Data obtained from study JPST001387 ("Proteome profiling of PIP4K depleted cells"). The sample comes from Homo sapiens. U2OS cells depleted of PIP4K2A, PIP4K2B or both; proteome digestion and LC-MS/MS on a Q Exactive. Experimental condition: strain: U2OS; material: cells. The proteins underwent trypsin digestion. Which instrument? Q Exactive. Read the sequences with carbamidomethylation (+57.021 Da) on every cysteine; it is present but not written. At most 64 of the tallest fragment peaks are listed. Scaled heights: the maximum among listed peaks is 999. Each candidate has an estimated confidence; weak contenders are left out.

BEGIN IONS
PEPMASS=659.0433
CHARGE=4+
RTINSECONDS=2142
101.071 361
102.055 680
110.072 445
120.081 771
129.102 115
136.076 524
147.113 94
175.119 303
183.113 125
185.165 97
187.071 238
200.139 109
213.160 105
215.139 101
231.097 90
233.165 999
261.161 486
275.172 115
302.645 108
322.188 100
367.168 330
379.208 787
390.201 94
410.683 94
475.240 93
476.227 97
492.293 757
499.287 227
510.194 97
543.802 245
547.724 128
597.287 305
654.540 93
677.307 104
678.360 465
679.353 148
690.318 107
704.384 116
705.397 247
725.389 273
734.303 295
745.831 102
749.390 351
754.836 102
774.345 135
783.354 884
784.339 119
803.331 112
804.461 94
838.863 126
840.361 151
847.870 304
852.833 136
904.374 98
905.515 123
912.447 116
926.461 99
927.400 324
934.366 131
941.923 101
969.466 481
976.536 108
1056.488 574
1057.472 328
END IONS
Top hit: QVQHEESTEGEADHSGYAGELGFR (confident)
PTMs: none
Precursor error: +0.6 ppm
Intensity explained: 63%
Organism: Homo sapiens
Precursor neutral mass: 2632.144 Da
Annotated peaks: {"a1": 101.071, "Imm-E": 102.055, "Imm-H": 110.072, "Imm-F": 120.081, "Imm-Y": 136.076, "y1": 175.119, "internal EG": 187.071, "a2": 200.139, "internal TE": 231.097, "b5-H2O²⁺": 302.645, "y2": 322.188, "b6-H2O²⁺": 367.168, "y3": 379.208, "b7-H2O²⁺": 410.683, "b4-H2O": 475.240, "b4-NH3": 476.227, "y4": 492.293, "y11²⁺": 597.287, "p-H2O⁴⁺": 654.540, "y6": 678.360, "y13²⁺": 690.318, "b6-NH3": 734.303, "y14-H2O²⁺": 745.831, "y7": 749.390, "y14²⁺": 754.836, "y15-H2O²⁺": 774.345, "y15²⁺": 783.354, "y16-H2O²⁺": 838.863, "y16²⁺": 847.870, "b16-NH3²⁺": 852.833, "y8": 912.447, "b17-NH3²⁺": 934.366, "y18²⁺": 941.923, "y9": 969.466}